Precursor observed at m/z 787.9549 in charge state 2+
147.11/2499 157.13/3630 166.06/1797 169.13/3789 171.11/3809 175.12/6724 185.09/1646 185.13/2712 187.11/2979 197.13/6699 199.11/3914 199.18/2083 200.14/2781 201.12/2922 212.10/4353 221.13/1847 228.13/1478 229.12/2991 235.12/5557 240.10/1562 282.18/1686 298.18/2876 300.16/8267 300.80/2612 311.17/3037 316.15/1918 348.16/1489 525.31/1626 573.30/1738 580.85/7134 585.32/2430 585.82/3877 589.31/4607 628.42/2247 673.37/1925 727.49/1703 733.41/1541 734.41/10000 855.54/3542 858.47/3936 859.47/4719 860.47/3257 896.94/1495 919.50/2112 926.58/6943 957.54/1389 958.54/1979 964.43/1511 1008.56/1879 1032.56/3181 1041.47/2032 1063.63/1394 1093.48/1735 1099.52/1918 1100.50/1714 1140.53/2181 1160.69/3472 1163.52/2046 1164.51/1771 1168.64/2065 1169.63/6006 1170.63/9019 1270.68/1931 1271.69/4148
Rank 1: VSLDPHAQVAVGILR, probability 99%
Chemical formula: C70H119N21O20
Error: +0.8 ppm
Backbone bonds with an ion: 8 of 14
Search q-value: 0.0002
Organism: Rattus norvegicus
Neutral mass: 1573.895 Da
Stretches of unproven order: V1-S2, L3-D4, A10-L14
Peak identities:
175.12 → y1
187.11 → b2
282.18 → b3-H2O
580.85 → y11²⁺
628.42 → y6
727.49 → y7
855.54 → y8
926.58 → y9
1063.63 → y10
1160.69 → y11
1270.68 → b13-NH3

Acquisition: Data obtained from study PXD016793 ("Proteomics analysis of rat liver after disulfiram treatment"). Taxonomy: Rattus norvegicus. Sample details: strain: Sprague-Dawley; material: liver; treatment: disulfiram; dose: 100 mg/kg body weight; medium: standard diet; time: 12 weeks. Enzymatic digestion was performed using trypsin. Setup: Q Exactive, HCD.